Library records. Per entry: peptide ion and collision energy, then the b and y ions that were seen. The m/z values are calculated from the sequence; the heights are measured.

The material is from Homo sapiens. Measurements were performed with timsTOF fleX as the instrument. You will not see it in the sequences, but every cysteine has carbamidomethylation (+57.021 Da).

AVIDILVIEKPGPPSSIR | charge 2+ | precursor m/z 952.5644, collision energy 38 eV
399.224	93	b4
512.308	36	b5
625.392	79	b6
656.373	46	y6
724.460	46	b7
810.447	52	y8
837.544	100	b8
938.542	42	y9
1067.584	33	y10
1180.668	52	y11
1279.737	25	y12

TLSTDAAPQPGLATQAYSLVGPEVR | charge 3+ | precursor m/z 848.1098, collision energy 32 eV
500.283	78	y4
518.246	25	b5
557.304	86	y5
589.283	32	b6
609.828	86	y11++
656.373	24	y6
660.320	69	b7
769.457	42	y7
829.449	100	y16++
856.489	90	y8
885.431	48	b9
893.478	36	y17++
942.005	98	y18++
1019.552	76	y9
1090.589	53	y10
1164.595	83	y23++
1218.648	36	y11

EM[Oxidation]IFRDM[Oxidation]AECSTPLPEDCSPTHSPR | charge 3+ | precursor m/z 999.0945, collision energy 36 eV
658.259	51	b10++
693.339	100	b5
694.363	41	y6
808.366	49	b6
840.886	42	y15++
955.401	73	b7
1020.941	78	y18++
1107.944	47	b18++
1151.972	69	y20++

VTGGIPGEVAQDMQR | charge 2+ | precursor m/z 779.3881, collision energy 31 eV
315.166	38	b4
428.250	77	b5
434.218	32	y3
549.245	60	y4
677.304	23	y5
748.341	76	y6
810.436	65	b9
847.409	39	y7
881.473	39	b10
976.452	16	y8
1033.473	26	y9
1130.526	100	y10
1357.653	17	y13

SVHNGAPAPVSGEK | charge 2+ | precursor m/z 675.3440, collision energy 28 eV
324.167	56	b3
519.277	100	y5
566.268	43	b6
784.420	69	y8
1163.580	75	y12

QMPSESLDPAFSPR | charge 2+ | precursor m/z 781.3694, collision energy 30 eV
260.106	52	b2
674.362	100	y6
773.350	89	b7
789.389	71	y7
888.377	24	b8
989.505	20	y9
1205.580	87	y11
1302.632	29	y12

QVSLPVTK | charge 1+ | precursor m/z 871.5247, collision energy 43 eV
228.134	58	b2
347.229	31	y3
444.282	100	y4
557.366	71	y5
624.372	27	b6
644.398	44	y6
725.419	28	b7
743.466	20	y7